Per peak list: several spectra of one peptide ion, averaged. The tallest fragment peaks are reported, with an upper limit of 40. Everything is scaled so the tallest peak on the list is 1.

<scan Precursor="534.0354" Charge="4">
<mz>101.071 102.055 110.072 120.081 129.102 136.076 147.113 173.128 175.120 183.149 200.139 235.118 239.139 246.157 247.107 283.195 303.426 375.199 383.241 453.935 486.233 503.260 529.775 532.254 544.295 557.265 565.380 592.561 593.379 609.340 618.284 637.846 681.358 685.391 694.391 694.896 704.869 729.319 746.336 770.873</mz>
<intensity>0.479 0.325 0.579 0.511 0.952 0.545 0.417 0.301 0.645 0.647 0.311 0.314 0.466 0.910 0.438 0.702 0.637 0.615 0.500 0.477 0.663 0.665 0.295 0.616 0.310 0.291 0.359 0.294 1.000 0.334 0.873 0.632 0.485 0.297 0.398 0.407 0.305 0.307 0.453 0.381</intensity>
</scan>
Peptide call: ALR[Acetyl]PLPDKFHGLQDQEAR (prob. 99%)
Chemical formula: C94H149N29O28
Calculated monoisotopic mass: 2132.1127 Da
Matched intensity: 59%
Protein match: Lysine--tRNA ligase (lysS, P0A8N3)
Organism: Escherichia coli
Residues the ladder does not order: A1-R3, P4-L5, P6-H10
Marked peaks: 101.071: imm(Q) | 102.055: imm(E) | 110.072: imm(H) | 120.081: imm(F) | 175.120: y1 | 246.157: y2 | 375.199: y3 | 383.241: b3 | 486.233: y4-NH3 | 503.260: y4 | 529.775: parent-NH3⁴⁺ | 544.295: b14³⁺ | 565.380: a5 | 593.379: b5 | 609.340: b10²⁺ | 618.284: y5 | 637.846: b11²⁺ | 685.391: b12-H2O²⁺ | 694.391: b12²⁺ | 694.896: b12²⁺ M+1 | 729.319: y6-NH3 | 746.336: y6 | 770.873: y13²⁺

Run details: The sample is from Escherichia coli. Fragmentation by HCD.